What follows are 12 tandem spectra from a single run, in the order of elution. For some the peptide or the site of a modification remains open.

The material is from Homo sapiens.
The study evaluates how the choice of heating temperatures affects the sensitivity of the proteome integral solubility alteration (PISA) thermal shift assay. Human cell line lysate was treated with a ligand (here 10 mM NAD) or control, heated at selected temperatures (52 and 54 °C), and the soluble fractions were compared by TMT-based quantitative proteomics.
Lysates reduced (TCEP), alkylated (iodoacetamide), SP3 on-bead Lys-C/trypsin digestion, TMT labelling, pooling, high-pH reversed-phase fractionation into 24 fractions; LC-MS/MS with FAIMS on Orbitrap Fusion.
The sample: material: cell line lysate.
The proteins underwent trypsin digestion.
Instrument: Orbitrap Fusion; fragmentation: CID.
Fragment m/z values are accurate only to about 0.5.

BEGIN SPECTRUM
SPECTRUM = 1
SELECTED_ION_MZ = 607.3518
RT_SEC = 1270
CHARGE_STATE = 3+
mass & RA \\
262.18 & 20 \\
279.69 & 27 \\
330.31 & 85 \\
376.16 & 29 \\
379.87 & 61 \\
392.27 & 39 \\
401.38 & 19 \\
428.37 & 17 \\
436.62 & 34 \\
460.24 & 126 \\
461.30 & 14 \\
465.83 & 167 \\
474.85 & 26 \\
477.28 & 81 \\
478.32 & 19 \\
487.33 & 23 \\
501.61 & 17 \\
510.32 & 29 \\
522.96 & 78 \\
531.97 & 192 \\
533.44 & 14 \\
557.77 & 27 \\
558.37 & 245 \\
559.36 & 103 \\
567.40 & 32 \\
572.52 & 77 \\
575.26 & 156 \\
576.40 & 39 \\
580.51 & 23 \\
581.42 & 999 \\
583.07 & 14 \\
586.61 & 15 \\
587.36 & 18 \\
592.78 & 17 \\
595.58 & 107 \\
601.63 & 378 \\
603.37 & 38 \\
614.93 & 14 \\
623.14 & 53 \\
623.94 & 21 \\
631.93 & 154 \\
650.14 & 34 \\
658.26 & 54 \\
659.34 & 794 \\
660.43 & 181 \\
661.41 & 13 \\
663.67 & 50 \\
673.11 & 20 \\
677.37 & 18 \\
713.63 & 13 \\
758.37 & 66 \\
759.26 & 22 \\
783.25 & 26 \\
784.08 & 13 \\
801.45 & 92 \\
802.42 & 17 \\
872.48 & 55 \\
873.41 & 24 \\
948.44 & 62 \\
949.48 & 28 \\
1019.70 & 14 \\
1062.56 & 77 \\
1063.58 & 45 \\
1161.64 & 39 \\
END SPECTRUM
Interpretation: unassigned
Neutral mass: 1819.034 Da

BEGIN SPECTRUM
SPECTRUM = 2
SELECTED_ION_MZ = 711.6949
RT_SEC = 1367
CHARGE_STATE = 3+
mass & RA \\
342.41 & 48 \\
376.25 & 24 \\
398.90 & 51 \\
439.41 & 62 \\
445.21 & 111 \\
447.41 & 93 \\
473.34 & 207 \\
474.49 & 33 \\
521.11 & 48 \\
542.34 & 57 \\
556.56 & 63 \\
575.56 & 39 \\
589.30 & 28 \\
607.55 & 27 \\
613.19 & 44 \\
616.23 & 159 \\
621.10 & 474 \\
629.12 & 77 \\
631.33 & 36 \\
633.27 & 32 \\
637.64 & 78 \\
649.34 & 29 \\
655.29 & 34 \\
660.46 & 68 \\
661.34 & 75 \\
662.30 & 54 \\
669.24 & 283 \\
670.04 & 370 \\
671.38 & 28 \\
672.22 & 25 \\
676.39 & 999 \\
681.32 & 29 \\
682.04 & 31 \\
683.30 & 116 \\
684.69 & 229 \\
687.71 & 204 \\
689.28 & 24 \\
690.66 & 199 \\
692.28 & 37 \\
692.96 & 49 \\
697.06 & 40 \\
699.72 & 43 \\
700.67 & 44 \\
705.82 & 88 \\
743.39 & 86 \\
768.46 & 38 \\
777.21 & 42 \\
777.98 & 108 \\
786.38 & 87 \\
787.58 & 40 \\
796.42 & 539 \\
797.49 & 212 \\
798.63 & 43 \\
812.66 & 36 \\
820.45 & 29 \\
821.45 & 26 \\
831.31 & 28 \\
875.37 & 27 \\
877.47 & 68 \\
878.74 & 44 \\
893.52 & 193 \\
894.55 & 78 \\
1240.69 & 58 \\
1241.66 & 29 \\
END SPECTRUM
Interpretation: (+229.16)-GVC(+57.02)HIPM(+31.99)AEPFC(+57.02)PK(+229.16) (0.85); else something else (0.15)
Backbone bonds with an ion: 7 of 13
Species: Homo sapiens
Neutral mass: 2132.063 Da
Residues whose order the peaks leave open: G1-H4, M7-E9, P10-F11
Peaks accounted for: 376.25: y1 +K(+229.16) | 473.34: y2 +P | 633.27: y3 +C(+57.02) | 877.47: y5 +PF | 1240.69: y8 +M(+31.99)AE | 621.10: y8++ | 669.24: y9++ +P | 683.30: b4 | 796.42: b5 +I | 893.52: b6 +P | 447.41: b6++ | 768.46: a5 | 616.23: y3-NH3 or y13+++ | 705.82: precursor-H2O+++ | 474.49: y2 M+1 | 797.49: b5 M+1 | 894.55: b6 M+1 | 1241.66: y8 M+1

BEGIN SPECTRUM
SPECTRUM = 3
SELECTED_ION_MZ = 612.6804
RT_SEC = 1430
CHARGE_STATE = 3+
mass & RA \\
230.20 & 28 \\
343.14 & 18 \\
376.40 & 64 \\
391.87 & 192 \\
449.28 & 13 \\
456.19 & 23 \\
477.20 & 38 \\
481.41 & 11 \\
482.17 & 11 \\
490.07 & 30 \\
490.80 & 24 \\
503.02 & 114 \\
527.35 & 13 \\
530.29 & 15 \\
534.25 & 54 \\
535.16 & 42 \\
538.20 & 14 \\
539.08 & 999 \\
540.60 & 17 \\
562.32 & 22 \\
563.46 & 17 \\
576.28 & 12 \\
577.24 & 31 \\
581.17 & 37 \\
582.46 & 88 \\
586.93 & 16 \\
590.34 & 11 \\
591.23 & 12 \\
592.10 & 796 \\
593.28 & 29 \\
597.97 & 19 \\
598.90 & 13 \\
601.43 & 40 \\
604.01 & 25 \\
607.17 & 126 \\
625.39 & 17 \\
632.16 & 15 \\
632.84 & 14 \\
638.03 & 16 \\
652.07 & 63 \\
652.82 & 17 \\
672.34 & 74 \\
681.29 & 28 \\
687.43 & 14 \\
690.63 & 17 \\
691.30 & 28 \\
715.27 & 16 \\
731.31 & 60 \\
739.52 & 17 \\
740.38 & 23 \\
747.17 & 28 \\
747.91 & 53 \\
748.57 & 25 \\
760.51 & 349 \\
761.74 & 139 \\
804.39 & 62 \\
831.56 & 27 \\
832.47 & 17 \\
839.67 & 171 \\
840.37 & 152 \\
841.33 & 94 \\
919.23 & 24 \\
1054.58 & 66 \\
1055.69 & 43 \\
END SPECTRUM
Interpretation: (+229.16)-LIAINANDPEASK(+229.16), carrying a sodium ion in place of a proton (+21.982 Da) at an undetermined site (0.40); else something else (0.60)
Neutral mass: 1835.019 Da
Peaks accounted for: 376.40: y1 +K(+229.16) | 534.25: y3 +AS | 760.51: y5 +PE | 456.19: b2 +(+229.16)-LI | 539.08: b8++ | 652.07: b10++ +PE | 607.17: precursor-H2O+++

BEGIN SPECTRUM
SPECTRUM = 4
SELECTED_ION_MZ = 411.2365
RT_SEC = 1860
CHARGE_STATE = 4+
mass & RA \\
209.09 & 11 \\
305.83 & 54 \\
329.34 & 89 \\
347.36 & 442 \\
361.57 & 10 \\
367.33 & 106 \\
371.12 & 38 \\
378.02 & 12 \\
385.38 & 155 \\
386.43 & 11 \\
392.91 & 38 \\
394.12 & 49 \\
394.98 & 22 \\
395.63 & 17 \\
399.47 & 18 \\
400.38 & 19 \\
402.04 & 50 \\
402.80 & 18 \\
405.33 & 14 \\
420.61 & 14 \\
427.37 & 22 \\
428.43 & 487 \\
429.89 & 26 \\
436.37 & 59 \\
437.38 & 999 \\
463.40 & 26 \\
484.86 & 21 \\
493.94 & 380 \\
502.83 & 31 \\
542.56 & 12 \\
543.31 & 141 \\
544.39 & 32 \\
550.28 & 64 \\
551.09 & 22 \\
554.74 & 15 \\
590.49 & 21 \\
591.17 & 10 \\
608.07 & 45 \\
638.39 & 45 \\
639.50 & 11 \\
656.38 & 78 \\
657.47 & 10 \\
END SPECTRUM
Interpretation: unassigned
Neutral mass: 1640.917 Da

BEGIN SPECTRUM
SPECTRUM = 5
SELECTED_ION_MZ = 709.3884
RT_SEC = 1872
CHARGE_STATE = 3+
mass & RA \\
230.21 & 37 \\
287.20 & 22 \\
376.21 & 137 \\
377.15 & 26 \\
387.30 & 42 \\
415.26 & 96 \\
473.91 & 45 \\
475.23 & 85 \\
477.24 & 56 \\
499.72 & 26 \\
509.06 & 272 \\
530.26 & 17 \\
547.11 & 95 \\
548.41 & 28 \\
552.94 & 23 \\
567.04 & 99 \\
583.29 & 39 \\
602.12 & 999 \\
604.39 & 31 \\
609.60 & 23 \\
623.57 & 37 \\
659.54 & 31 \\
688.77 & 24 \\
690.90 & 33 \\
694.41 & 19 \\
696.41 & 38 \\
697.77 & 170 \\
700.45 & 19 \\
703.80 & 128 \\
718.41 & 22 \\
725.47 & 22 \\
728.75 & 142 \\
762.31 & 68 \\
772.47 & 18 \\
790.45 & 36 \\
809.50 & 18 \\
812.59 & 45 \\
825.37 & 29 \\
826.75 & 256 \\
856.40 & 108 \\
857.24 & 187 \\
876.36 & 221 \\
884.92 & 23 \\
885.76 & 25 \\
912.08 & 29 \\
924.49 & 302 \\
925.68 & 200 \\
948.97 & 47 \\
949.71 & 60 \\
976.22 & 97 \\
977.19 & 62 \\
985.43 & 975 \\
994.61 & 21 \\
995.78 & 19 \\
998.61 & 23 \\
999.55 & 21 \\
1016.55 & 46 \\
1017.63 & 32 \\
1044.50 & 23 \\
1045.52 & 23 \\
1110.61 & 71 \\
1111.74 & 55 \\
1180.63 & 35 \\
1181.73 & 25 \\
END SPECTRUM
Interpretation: none found
Neutral mass: 2125.143 Da

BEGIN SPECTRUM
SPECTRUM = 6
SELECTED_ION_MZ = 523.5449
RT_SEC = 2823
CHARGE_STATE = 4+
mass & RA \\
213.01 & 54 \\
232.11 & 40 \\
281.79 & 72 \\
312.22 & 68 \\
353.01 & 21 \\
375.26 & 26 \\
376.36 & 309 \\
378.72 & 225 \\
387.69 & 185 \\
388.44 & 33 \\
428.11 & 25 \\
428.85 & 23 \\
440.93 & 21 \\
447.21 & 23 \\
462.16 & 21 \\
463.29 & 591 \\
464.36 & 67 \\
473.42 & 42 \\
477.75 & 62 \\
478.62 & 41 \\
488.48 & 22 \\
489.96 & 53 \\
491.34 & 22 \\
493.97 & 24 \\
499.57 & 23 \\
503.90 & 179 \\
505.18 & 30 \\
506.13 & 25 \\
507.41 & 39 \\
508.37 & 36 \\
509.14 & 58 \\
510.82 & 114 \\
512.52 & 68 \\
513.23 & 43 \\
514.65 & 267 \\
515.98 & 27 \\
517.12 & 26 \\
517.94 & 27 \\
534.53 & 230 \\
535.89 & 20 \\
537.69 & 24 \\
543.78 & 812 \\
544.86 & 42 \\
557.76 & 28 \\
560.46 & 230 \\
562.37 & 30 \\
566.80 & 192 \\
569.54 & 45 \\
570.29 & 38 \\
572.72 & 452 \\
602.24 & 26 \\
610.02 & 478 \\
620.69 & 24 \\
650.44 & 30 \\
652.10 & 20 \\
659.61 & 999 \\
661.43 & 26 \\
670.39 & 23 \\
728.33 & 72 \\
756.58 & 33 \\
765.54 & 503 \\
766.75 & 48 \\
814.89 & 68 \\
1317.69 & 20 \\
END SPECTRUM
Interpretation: not identified
Neutral mass: 2090.150 Da

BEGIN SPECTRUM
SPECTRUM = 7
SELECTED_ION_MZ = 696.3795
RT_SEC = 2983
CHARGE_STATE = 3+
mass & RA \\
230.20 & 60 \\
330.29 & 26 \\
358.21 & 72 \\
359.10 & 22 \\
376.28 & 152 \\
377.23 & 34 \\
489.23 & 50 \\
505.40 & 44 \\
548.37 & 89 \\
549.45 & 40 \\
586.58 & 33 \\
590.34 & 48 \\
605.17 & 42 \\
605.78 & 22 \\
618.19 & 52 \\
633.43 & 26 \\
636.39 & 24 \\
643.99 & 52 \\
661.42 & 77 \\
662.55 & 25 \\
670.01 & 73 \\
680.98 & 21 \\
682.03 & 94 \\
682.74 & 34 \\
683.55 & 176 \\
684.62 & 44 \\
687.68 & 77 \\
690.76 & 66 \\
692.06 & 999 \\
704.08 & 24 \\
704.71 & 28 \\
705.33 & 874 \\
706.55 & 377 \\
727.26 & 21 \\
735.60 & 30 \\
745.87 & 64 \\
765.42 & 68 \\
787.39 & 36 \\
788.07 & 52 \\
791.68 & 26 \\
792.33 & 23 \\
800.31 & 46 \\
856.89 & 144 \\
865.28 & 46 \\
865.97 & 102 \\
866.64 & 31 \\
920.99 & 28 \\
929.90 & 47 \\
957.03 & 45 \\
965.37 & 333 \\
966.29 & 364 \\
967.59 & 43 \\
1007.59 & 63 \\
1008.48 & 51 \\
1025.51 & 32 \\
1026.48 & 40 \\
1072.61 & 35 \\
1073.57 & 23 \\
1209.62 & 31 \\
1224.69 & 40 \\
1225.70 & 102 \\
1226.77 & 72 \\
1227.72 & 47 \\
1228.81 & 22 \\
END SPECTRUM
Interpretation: unidentified
Neutral mass: 2086.117 Da

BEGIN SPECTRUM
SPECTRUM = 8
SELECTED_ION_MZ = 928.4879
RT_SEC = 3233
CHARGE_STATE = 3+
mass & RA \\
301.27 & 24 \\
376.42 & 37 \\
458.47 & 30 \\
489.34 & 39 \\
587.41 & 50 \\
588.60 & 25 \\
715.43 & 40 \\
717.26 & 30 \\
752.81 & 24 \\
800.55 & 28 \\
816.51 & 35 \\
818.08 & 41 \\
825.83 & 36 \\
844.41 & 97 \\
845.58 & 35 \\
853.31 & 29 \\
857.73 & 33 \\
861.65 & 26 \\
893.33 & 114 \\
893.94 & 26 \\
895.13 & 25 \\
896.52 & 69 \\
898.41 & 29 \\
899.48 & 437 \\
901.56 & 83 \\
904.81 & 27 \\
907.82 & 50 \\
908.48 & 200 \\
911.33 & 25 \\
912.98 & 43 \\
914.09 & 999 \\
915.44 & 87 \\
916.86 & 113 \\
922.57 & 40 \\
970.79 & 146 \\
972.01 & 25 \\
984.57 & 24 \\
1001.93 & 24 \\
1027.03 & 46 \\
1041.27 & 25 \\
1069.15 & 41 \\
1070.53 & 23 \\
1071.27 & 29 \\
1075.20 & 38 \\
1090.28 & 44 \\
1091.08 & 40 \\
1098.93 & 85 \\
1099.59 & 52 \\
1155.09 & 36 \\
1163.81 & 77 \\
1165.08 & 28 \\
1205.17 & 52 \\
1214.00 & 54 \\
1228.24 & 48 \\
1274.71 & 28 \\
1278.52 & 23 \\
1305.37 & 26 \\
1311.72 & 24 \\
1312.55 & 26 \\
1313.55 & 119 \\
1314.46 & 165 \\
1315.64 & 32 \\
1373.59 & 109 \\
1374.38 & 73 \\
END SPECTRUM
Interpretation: no peptide assigned
Neutral mass: 2782.442 Da

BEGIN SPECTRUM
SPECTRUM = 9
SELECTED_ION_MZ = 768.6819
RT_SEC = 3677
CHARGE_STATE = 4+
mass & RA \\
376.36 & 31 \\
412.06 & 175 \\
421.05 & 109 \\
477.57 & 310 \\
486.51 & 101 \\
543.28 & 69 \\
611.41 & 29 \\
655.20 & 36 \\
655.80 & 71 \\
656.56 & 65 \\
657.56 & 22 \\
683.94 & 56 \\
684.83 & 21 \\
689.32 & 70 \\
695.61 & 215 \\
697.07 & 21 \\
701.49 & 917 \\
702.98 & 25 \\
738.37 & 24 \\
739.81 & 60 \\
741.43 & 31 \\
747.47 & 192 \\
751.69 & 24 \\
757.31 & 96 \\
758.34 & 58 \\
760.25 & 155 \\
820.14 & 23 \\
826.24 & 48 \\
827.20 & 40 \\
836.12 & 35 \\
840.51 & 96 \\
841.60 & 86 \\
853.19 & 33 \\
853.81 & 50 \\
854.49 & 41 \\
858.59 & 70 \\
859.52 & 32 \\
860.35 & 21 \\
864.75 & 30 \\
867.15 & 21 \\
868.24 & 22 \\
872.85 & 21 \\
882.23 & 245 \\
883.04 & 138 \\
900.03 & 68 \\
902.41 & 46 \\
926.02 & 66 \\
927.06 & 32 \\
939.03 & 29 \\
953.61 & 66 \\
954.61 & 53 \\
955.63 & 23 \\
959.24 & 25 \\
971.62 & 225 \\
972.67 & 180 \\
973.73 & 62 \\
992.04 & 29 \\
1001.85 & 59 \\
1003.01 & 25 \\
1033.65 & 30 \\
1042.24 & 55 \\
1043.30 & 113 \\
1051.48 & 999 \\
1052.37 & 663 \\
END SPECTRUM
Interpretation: (+229.16)-SLLLTTIPQIGSTEW(+31.99)SETLHNLK(+229.16) (0.80); else something else (0.20)
Neutral mass: 3070.698 Da
Peaks accounted for: 376.36: y1 +K(+229.16) | 882.23: y13++ | 1051.48: y16++ +PQI | 701.49: y16+++ | 543.28: b3 +(+229.16)-SLL | 757.31: b5 +LT | 858.59: b6 +T | 971.62: b7 +I | 486.51: b7++ | 840.51: b6-H2O | 953.61: b7-H2O | 477.57: y6++ or b7-H2O++ | 758.34: b5 M+1 | 859.52: b6 M+1

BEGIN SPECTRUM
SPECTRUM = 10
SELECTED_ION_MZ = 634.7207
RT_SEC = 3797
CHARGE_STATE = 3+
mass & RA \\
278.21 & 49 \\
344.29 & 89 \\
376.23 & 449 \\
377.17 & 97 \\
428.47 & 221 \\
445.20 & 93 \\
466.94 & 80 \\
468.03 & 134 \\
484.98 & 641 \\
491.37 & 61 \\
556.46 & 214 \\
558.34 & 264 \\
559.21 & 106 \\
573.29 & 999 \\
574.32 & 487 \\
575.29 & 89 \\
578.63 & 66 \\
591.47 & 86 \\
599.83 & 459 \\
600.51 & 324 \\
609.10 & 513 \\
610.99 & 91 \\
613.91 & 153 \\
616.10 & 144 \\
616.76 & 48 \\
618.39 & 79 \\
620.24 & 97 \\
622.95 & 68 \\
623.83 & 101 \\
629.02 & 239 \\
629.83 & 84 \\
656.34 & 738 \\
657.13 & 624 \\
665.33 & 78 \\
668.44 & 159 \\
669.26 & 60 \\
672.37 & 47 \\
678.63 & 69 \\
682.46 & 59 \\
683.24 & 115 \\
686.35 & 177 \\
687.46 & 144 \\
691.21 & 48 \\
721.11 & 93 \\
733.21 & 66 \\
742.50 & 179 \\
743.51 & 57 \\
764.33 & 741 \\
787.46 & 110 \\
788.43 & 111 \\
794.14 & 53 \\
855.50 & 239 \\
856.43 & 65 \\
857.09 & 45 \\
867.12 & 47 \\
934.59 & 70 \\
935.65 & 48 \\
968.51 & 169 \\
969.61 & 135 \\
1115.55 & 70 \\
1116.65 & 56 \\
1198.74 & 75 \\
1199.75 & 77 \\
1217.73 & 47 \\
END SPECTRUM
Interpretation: (+229.16)-GNLEVLLFTIQS(-18.01)K(+229.16) (0.75); else (+229.16)-GNLEVLLFT(-18.01)IQSK(+229.16) (0.15); else something else (0.10)
Neutral mass: 1901.140 Da
Peaks accounted for (first sequence): 376.23: y1 +K(+229.16) | 445.20: y2 +S(-18.01) | 573.29: y3 +Q | 686.35: y4 +I | 787.46: y5 +T | 934.59: y6 +F | 468.03: y6++ | 855.50: b6 | 428.47: b6++ | 968.51: b7 +L | 484.98: b7++ | 1115.55: b8 +F | 558.34: b8++ | 609.10: b9++ +T | 665.33: b10++ +I | 764.33: b12++ +QS(-18.01) | 668.44: y4-H2O | 1198.74: b9-H2O | 599.83: b9-H2O++ | 656.34: b10-H2O++ | 742.50: b5 or y11-H2O++ | 629.02: precursor-H2O+++ | 377.17: y1 M+1 | 574.32: y3 M+1 | 669.26: y4-H2O M+1 | 856.43: b6 M+1 | 935.65: y6 M+1 | 1116.65: b8 M+1

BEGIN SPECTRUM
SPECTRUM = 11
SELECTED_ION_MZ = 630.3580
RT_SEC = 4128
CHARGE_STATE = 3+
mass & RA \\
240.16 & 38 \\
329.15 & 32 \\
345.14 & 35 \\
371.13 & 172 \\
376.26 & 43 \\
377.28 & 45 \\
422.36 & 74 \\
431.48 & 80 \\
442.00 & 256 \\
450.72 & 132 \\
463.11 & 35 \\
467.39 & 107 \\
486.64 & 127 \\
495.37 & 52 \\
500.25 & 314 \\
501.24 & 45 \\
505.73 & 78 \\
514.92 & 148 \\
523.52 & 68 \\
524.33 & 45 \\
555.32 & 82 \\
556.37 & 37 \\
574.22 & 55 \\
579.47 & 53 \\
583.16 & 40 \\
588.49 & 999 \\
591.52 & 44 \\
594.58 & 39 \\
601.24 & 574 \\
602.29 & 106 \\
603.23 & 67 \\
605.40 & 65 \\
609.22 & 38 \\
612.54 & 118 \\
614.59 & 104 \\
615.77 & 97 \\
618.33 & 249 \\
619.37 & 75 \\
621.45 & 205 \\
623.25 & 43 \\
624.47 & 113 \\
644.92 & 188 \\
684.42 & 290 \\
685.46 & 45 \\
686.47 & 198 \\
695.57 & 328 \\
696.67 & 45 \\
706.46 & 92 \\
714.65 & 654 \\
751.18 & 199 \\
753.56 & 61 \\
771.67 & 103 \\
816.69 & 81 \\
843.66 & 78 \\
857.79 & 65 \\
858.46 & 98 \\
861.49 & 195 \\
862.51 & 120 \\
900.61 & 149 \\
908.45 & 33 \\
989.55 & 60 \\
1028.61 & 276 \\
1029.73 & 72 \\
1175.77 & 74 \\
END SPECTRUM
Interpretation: (+229.16)-VLLESEQFLTELT(-18.01)R (0.60); else (+229.16)-VLLESEQFLT(-18.01)ELTR (0.20); else (+229.16)-VLLESEQFLTE(-18.01)LTR (0.05)
Species: Homo sapiens
Neutral mass: 1888.052 Da
Peaks accounted for (first sequence): 371.13: y3 +LT(-18.01)R | 500.25: y4 +E | 601.24: y5 +T | 714.65: y6 +L | 861.49: y7 +F | 431.48: y7++ | 989.55: y8 +Q | 495.37: y8++ | 329.15: b1 +(+229.16)-V | 555.32: b3 +LL | 684.42: b4 +E | 900.61: b6 +SE | 450.72: b6++ | 1028.61: b7 +Q | 514.92: b7++ | 1175.77: b8 +F | 588.49: b8++ | 644.92: b9++ +L | 695.57: b10++ +T | 816.69: b12++ +EL | 858.46: b13++ +T(-18.01) | 240.16: y2-H2O | 505.73: b7-H2O++ | 579.47: b8-H2O++ | 686.47: b10-H2O++ | 751.18: b11-H2O++ | 624.47: precursor-H2O+++ | 501.24: y4 M+1 | 556.37: b3 M+1 | 602.29: y5 M+1 | 685.46: b4 M+1 | 862.51: y7 M+1 | 1029.73: b7 M+1

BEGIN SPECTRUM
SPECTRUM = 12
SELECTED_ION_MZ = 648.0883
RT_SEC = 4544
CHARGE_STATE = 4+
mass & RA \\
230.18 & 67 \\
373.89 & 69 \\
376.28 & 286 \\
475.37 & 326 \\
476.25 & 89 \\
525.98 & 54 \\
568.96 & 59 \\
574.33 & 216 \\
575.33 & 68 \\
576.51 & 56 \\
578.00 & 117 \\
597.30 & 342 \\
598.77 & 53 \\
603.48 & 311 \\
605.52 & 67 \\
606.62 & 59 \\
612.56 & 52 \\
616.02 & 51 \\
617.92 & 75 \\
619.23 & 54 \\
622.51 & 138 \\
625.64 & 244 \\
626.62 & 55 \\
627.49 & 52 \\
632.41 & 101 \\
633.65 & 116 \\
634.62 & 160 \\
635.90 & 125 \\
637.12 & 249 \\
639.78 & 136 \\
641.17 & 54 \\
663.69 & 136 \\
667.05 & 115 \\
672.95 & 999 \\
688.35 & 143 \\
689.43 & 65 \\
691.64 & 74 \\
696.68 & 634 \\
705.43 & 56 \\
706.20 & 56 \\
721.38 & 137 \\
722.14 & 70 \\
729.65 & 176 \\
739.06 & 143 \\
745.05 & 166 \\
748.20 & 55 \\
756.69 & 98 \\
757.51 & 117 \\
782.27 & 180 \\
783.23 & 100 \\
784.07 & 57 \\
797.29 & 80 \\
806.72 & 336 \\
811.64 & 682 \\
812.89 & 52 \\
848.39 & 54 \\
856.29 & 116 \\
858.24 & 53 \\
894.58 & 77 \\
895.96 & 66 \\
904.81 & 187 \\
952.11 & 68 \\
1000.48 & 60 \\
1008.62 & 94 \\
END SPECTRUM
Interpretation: (+229.16)-YMNSGPVVAMVWEGLNVVK(+229.16) with a calcium ion in place of two protons (+37.947 Da) (unlocalised) (0.90)
Neutral mass: 2588.324 Da
Peaks accounted for: 376.28: y1 +K(+229.16) | 475.37: y2 +V | 574.33: y3 +V | 688.35: y4 +N | 721.38: y10++ | 756.69: y11++ +A | 806.72: y12++ +V | 856.29: y13++ +V | 904.81: y14++ +P | 782.27: b5 | 1008.62: b16++ | 476.25: y2 M+1 | 575.33: y3 M+1 | 689.43: y4 M+1 | 783.23: b5 M+1